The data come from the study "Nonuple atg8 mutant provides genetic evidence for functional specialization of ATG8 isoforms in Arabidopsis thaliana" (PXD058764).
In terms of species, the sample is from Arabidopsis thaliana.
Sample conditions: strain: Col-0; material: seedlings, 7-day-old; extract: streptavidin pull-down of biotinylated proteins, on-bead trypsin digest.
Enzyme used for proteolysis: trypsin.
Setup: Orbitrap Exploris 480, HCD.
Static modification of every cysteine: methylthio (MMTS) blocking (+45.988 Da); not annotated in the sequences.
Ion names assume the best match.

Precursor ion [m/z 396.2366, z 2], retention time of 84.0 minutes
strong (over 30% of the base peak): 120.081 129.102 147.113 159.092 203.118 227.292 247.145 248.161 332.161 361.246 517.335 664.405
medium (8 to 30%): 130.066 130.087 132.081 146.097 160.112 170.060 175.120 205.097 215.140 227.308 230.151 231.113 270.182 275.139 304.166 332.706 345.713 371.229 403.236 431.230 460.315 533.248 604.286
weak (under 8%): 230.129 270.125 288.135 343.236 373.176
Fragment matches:
| m/z | ion |
|---|---|
| 147.113 | y1 |
| 248.161 | y2 |
| 361.246 | y3 |
| 460.315 | y4 |
| 517.335 | y5 |
| 664.405 | y6 |
| 332.706 | y6++ |
| 275.139 | b2 |
| 332.161 | b3 |
| 431.230 | b4 |
| 129.102 | y1-H2O |
| 130.087 | y1-NH3 |
| 230.151 | y2-H2O |
| 343.236 | y3-H2O |
| 247.145 | a2 |
| 304.166 | a3 |
| 403.236 | a4 |
| 205.097 | int. FG |
| 215.140 | int. LT |
| 270.182 | int. GVL |
| 371.229 | int. GVLT |
| 120.081 | F immonium |
Leading candidate: [Delta:H(2)C(2)]-TFGVLTK (confidence 0.90)
PTMs: an acetaldehyde adduct on the N-terminus
Monoisotopic mass: 790.4589 Da
Precursor error: -0.3 ppm
Matched intensity: 66%
Bond coverage: 6 of 6